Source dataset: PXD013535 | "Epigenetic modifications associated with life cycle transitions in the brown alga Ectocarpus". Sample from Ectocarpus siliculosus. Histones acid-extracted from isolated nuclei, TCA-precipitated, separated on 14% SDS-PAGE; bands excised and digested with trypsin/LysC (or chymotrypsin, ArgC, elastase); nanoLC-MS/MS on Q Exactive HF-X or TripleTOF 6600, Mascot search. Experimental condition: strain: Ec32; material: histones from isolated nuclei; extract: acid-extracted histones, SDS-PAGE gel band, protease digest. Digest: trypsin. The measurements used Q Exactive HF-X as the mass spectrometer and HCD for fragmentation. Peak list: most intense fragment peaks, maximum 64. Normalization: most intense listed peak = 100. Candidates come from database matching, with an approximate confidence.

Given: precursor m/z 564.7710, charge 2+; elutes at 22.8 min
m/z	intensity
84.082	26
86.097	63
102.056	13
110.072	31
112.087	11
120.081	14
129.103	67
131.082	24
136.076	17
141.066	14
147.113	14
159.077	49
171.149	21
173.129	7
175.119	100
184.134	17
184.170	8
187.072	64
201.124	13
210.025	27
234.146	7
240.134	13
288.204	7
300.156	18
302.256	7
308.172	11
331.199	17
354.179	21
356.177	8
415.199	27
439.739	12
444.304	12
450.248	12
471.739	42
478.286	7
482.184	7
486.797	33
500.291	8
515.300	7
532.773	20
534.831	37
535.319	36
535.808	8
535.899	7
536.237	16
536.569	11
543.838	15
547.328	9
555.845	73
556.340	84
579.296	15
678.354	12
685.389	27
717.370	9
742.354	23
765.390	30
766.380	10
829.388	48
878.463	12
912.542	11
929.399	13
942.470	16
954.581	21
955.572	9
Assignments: y1 +R 175.119, y3 +M(ox)K 450.248, y4 +E 579.296, y5 +Y 742.354, y6 +S 829.388, y6^2 415.199, y7 +L 942.470, y7^2 471.739, b2 +GE 187.072, b3 +L 300.156, y5-64 678.354, y6-64 765.390, y7-64^2 439.739, a2 159.077, precursor-64^2 532.773, imm(K-17) 84.082, imm(L/I) 86.097, imm(E) 102.056, imm(R-17) 112.087, imm(Y) 136.076
Rank 1: GELSYEM(ox)KR (confidence 0.99)
Modifications: oxidation on M7 | Precursor error: -0.6 ppm | Intensity explained: 43% | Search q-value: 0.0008 | From protein: Plastid lipid-associated protein/fibrillin conserved domain-containing protein (Esi_0033_0059, D7FXJ9) | Location: 264-272 | Species: Ectocarpus siliculosus